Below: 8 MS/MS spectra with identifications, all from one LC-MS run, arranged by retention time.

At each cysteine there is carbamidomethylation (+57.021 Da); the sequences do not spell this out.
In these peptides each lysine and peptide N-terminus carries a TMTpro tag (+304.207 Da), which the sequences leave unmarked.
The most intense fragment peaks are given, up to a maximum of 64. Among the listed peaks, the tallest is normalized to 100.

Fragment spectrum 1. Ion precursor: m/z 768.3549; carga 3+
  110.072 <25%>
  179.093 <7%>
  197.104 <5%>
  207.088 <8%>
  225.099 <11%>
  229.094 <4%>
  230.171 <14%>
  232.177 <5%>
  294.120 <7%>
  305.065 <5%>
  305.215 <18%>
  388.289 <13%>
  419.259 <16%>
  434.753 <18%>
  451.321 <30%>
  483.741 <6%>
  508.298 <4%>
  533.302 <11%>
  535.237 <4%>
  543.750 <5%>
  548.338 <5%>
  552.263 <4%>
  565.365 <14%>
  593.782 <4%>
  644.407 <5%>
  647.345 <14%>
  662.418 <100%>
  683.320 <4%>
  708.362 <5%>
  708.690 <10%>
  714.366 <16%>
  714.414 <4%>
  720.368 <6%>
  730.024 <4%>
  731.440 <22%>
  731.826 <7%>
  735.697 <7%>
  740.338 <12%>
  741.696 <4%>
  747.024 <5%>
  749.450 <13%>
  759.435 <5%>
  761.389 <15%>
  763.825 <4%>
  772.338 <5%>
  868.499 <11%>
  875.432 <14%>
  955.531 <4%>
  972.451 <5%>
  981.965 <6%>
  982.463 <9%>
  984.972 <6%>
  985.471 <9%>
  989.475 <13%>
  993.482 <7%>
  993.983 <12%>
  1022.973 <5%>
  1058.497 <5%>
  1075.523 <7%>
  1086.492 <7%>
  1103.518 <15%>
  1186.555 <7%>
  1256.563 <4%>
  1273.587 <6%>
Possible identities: {"NNNNNNNM(ox)SHS(ph)PNK": 0.90, "NNNNNNNM(ox)S(ph)HSPNK": 0.10}
PTMs: oxidation on M8 and phosphorylation on S11
Calculated mass: 2302.0407 Da
Bond coverage: 11 of 13
Stretches of unproven order: M8-S9, H10-S11
Fragment matches, assuming the first: 662.418 y3, 451.321 y1, 110.072 Imm-H, 731.440 y4-H3PO4, 305.215 cleaved tag, 434.753 y5-H3PO4(2+), 419.259 b1, 761.389 b4, 1103.518 b7, 565.365 y2, 647.345 b3, 875.432 b5, 989.475 b6, 533.302 b2, 225.099 int. SH, 868.499 y5-H3PO4, 207.088 int. SH-H2O, 1075.523 a7, 1086.492 b7-NH3, 1186.555 b8-CH4SO, 735.697 prec-H3PO4(3+), 483.741 y5(2+), 1273.587 b9-CH4SO, 772.338 b11-H3PO4(2+), 972.451 b6-NH3, 305.065 int. HS(ph), 548.338 y2-NH3, 197.104 int. SH-CO, 747.024 prec-CH4SO(3+), 644.407 y3-H2O, 229.094 int. NN, 955.531 y6-H3PO4

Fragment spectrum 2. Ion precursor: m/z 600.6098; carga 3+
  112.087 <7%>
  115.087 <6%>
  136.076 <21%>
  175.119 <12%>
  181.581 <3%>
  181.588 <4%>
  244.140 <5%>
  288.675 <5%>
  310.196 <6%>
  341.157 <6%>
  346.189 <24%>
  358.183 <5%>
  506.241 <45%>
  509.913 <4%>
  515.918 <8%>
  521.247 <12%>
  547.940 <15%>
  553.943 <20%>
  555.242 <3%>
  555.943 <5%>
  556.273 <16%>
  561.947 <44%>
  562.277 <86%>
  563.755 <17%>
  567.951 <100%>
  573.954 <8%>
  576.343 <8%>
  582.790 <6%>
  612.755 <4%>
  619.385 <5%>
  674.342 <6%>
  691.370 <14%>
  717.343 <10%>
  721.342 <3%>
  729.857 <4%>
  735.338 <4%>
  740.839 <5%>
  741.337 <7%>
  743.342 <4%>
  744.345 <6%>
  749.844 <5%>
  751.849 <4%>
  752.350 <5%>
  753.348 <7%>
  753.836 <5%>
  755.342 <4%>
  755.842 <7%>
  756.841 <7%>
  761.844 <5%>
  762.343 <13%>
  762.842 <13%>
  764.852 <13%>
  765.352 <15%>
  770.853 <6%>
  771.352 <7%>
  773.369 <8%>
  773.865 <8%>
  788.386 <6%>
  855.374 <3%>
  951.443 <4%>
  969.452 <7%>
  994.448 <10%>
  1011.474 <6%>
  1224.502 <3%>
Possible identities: {"RDDGGYGRYNS(ph)R": 0.99}
PTMs: phosphorylation on S11
Calculated mass: 1798.8073 Da
Bond coverage: 4 of 11
Stretches of unproven order: R1-D2, G4-N10
Fragment matches: 567.951 prec-H3PO4(3+), 506.241 y9-H3PO4(2+), 346.189 b3(2+), 136.076 Imm-Y, 563.755 y10-H3PO4(2+), 691.370 b3, 521.247 y4-H3PO4, 175.119 y1, 576.343 b2, 112.087 Imm-R-NH3, 674.342 b3-NH3, 1011.474 y9-H3PO4, 788.386 b5-NH3, 582.790 b8-NH3(2+), 244.140 y2-H3PO4, 358.183 y3-H3PO4, 288.675 b2(2+), 729.857 b10(2+), 951.443 b6-NH3, 721.342 b10-NH3(2+)

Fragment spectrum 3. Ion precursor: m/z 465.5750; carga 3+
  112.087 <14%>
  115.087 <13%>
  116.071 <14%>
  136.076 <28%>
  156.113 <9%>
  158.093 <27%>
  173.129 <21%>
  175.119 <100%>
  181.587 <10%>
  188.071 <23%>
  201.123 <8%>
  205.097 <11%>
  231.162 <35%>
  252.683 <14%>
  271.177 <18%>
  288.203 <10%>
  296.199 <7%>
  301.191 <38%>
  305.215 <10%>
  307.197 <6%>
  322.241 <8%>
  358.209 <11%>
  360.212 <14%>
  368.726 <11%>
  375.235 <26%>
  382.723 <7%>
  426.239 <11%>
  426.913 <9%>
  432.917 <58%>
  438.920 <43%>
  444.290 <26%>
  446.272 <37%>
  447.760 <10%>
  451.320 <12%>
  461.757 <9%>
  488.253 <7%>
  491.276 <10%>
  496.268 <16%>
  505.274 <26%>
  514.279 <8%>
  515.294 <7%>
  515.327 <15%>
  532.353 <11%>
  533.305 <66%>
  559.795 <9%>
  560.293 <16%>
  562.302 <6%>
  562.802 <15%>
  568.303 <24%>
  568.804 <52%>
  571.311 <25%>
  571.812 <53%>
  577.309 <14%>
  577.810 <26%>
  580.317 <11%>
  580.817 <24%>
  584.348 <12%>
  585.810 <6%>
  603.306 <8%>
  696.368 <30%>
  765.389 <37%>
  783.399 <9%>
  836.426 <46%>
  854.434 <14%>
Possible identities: {"RAS(ph)YSASIR": 0.99}
PTMs: phosphorylation on S3
Calculated mass: 1393.7040 Da
Bond coverage: 8 of 8
Stretches of unproven order: none
Fragment matches: 175.119 y1, 533.305 y5, 432.917 prec-H3PO4(3+), 836.426 y8-H3PO4, 301.191 b3-H3PO4(2+), 446.272 y4, 765.389 y7-H3PO4, 231.162 b1(2+), 696.368 y6, 136.076 Imm-Y, 158.093 y1-NH3, 375.235 y3, 505.274 b7-H3PO4(2+), 173.129 int. SI-CO, 271.177 y2-NH3, 515.327 b2-NH3, 112.087 Imm-R-NH3, 426.239 b5-H3PO4(2+), 532.353 b2, 358.209 y3-NH3, 305.215 cleaved tag, 288.203 y2, 461.757 b6-H3PO4(2+), 201.123 int. SI, 515.294 y5-H2O, 382.723 b4-H3PO4(2+)

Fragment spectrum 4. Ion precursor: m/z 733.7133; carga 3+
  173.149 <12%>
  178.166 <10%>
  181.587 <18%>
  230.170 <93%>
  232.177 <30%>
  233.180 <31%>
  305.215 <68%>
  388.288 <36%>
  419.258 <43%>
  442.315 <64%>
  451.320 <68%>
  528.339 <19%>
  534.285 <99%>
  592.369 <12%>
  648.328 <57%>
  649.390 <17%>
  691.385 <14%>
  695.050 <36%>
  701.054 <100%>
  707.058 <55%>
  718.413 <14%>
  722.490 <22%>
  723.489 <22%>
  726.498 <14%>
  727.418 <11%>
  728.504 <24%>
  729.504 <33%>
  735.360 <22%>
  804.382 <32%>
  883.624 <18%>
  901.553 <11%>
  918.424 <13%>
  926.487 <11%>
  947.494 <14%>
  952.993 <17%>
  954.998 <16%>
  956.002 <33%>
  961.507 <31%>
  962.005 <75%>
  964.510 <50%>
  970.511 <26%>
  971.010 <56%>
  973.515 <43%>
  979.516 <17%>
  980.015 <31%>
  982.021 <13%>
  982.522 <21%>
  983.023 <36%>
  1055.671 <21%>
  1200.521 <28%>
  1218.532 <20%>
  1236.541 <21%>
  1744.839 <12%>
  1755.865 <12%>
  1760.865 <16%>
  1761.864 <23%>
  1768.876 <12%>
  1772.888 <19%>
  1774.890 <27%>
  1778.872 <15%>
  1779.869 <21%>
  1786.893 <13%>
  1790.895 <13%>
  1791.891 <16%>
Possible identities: {"NDNSS(ph)NQGDKK": 0.98}
PTMs: phosphorylation on S5
Calculated mass: 2198.1150 Da
Bond coverage: 9 of 10
Stretches of unproven order: G8-D9
Fragment matches: 701.054 prec-H3PO4(3+), 534.285 b2, 305.215 cleaved tag, 451.320 y1, 442.315 y2(2+), 648.328 b3, 419.258 b1, 804.382 b5-H3PO4, 735.360 b4, 1055.671 y4, 1218.532 b9-H3PO4, 528.339 y4(2+), 883.624 y2, 649.390 y6(2+), 918.424 b6-H3PO4, 592.369 y5(2+), 727.418 y8-H3PO4(2+)

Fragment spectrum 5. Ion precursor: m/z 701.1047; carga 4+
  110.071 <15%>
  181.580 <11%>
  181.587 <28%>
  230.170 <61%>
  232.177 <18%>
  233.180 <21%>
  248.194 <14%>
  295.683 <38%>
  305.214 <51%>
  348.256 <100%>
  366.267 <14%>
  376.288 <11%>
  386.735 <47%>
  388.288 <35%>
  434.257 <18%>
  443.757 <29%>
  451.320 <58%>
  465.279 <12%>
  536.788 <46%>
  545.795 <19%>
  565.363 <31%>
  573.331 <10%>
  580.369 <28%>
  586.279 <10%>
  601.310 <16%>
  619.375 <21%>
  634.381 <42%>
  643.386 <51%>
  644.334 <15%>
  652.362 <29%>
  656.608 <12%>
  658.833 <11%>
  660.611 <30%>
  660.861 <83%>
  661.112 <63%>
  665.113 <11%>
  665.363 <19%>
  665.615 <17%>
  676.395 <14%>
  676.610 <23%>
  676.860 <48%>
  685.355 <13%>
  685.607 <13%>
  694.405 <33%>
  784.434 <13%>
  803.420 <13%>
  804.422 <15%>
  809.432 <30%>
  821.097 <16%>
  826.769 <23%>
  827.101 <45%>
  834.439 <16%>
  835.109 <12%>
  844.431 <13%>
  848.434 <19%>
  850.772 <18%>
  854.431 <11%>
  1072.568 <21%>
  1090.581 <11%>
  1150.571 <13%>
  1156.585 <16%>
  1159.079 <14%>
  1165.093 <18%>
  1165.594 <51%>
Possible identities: {"ERIS(ph)NADENM(ox)KDENK": 0.99}
PTMs: phosphorylation on S4 and oxidation on M10
Calculated mass: 2800.3884 Da
Bond coverage: 6 of 14
Stretches of unproven order: I3-K11
Fragment matches: 451.320 y1, 305.214 cleaved tag, 676.860 prec-H3PO4(4+) isotope, 386.735 b4-H3PO4(2+), 536.788 b7-H3PO4(2+), 295.683 b2(2+), 694.405 y3, 565.363 y2, 809.432 y4, 443.757 b5-H3PO4(2+), 676.610 prec-H3PO4(4+), 1072.568 b7-H3PO4, 434.257 b1, 601.310 b8-H3PO4(2+), 676.395 y3-H2O, 573.331 b2-NH3

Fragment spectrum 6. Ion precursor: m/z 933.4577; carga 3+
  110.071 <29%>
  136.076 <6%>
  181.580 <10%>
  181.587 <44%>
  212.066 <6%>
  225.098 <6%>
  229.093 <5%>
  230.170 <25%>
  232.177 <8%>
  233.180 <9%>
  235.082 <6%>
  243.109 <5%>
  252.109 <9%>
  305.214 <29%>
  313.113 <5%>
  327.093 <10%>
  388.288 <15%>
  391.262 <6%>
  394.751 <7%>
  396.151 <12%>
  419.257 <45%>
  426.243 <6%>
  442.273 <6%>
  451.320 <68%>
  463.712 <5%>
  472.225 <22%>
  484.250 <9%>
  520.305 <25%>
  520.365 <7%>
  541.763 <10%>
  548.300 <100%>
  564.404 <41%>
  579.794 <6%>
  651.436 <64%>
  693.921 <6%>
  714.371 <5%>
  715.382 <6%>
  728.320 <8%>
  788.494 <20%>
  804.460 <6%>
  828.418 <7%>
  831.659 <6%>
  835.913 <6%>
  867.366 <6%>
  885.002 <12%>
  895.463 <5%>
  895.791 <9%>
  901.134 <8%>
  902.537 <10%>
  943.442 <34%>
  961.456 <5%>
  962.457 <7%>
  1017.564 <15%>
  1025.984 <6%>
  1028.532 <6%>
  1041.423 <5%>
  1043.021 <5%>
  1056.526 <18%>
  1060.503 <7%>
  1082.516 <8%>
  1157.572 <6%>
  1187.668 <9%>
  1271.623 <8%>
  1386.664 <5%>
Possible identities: {"NEPS(ph)NDITNNQGIDNHSLK": 0.99}
PTMs: phosphorylation on S4
Calculated mass: 2797.3529 Da
Bond coverage: 11 of 18
Stretches of unproven order: P3-D6, I7-N9, N10-Q11, G12-I13
Fragment matches: 548.300 b2, 451.320 y1, 651.436 y3, 419.257 b1, 564.404 y2, 943.442 b6-H3PO4, 110.071 Imm-H, 305.214 cleaved tag, 520.305 a2, 788.494 y4, 1056.526 b7-H3PO4, 1017.564 y6, 902.537 y5, 252.109 int. NH, 1187.668 y8, 1271.623 b9-H3PO4, 828.418 b5-H3PO4, 394.751 y4(2+), 1157.572 b8-H3PO4, 225.098 int. HS, 715.382 y10(2+), 391.262 a1, 1041.423 b6, 229.093 int. NN, 243.109 int. NQ, 714.371 b4-H3PO4

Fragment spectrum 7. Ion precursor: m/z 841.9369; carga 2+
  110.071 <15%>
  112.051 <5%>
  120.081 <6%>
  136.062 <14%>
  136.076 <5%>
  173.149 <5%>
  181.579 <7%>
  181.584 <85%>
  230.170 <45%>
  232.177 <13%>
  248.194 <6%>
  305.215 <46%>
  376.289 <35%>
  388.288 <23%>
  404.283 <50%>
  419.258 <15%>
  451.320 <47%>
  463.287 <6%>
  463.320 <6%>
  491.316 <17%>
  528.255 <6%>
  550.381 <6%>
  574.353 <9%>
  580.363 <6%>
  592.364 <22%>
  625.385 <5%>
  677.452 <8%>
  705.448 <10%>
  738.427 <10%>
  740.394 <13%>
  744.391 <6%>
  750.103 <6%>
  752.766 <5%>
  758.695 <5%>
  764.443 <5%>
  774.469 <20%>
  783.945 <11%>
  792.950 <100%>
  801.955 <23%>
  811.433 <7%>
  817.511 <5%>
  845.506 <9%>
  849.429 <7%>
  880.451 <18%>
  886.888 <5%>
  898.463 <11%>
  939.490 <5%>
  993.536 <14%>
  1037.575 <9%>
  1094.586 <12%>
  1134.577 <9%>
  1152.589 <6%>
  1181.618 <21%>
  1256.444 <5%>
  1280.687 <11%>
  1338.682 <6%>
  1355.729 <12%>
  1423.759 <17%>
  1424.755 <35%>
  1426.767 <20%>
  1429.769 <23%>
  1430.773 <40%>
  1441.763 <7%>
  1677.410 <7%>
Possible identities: {"VSTIS(ph)ACEK": 0.99}
PTMs: phosphorylation on S5
Calculated mass: 1681.8607 Da
Bond coverage: 8 of 8
Stretches of unproven order: none
Fragment matches: 792.950 prec-H3PO4(2+), 404.283 b1, 451.320 y1, 305.215 cleaved tag, 376.289 a1, 592.364 b3, 1181.618 y8-H3PO4, 774.469 b5-H3PO4, 880.451 y5-H3PO4, 491.316 b2, 993.536 y6-H3PO4, 740.394 y3, 1094.586 y7-H3PO4, 705.448 b4, 574.353 b3-H2O, 845.506 b6-H3PO4, 1134.577 b8-H3PO4, 677.452 a4, 811.433 y4, 580.363 y2, 463.320 a2

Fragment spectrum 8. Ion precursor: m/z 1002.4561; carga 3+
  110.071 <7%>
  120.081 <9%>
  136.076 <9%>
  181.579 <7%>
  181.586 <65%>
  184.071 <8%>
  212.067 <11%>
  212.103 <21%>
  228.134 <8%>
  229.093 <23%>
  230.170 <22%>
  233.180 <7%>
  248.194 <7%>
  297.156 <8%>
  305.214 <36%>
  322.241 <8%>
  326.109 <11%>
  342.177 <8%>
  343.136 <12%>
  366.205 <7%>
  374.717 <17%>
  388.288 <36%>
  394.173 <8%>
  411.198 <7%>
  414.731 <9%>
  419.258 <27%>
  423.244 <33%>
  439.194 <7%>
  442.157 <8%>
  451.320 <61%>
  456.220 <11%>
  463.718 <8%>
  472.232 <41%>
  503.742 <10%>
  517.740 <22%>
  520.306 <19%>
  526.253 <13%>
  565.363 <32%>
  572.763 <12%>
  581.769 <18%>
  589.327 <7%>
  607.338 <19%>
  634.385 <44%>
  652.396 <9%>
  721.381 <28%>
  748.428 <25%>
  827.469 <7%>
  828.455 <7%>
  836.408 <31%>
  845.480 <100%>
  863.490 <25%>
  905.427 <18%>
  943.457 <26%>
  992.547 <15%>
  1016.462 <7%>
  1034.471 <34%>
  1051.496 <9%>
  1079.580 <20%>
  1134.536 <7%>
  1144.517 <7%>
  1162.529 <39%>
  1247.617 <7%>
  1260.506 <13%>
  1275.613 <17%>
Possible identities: {"NTSNDS(ph)EQINNNLSFPNS(ph)NK": 0.99}
PTMs: phosphorylation on S6 and phosphorylation on S18
Calculated mass: 3004.3462 Da
Bond coverage: 9 of 19
Stretches of unproven order: S6-Q8, I9-F15, P16-S18
Fragment matches: 845.480 y5-H3PO4, 451.320 y1, 634.385 y3-H3PO4, 472.232 y5(2+), 1162.529 b8-H3PO4, 305.214 cleaved tag, 1034.471 b7-H3PO4, 423.244 y5-H3PO4(2+), 565.363 y2, 836.408 b5, 721.381 b4, 419.258 b1, 943.457 y5, 748.428 y4-H3PO4, 229.093 int. NN, 212.103 int. PN, 1079.580 y7-H3PO4, 520.306 b2, 607.338 b3, 905.427 b6-H3PO4, 1275.613 b9-H3PO4, 374.717 y4-H3PO4(2+), 992.547 y6-H3PO4, 1260.506 b8, 343.136 int. NNN, 456.220 int. INNN, 120.081 Imm-F, 228.134 int. IN, 463.718 y5-NH3(2+), 342.177 int. INN, 589.327 b3-H2O

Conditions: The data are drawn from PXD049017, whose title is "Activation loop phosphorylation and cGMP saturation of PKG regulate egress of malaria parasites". Organism: Plasmodium falciparum 3D7. Recorded for this sample: strain: 3D7; material: schizonts; treatment: compound 2 for 2 h then washout for 15 min; extract: phosphopeptides (SMOAC TiO2 and Fe-NTA), high pH reversed-phase fraction; tmt mix: PKG-GFP control, pkg T695A and pkg T695E lines (rapamycin treated), 3 biological x 2 technical replicates; fraction: 4. Peptides were produced with trypsin as the protease. Fragmentation was carried out by HCD, with Orbitrap Eclipse as the instrument.